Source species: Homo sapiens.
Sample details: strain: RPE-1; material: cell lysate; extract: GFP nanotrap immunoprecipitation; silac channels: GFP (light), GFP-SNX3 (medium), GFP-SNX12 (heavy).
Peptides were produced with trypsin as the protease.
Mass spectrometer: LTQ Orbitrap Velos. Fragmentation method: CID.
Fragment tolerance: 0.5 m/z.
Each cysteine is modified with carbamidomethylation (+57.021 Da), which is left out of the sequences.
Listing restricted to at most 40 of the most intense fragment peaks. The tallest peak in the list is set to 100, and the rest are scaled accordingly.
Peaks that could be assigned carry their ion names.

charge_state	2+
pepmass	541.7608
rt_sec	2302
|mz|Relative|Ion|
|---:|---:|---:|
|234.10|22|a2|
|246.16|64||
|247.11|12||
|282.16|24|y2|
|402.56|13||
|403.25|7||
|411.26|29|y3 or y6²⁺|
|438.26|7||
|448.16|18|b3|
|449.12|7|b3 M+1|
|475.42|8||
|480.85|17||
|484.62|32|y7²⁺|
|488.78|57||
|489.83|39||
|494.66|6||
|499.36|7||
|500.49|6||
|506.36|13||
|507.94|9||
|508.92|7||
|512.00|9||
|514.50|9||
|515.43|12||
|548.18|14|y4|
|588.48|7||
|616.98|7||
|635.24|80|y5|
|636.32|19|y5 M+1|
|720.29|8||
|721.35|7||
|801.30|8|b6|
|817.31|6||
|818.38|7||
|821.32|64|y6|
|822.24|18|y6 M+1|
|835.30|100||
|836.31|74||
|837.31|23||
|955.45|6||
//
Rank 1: NFWSHETR[Label:13C(6)]
ID confidence: 99%
Mods: a heavy SILAC label on R8 | Molecular formula: C42[13C]6H65N15O14 | Calculated mass: 1081.5037 Da | Mass error: +3.1 ppm | Intensity explained: 38% | Bonds covered: 5 of 7 | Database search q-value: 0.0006 | Protein's organism: Homo sapiens | Stretches of unproven order: H5-E6, T7-R8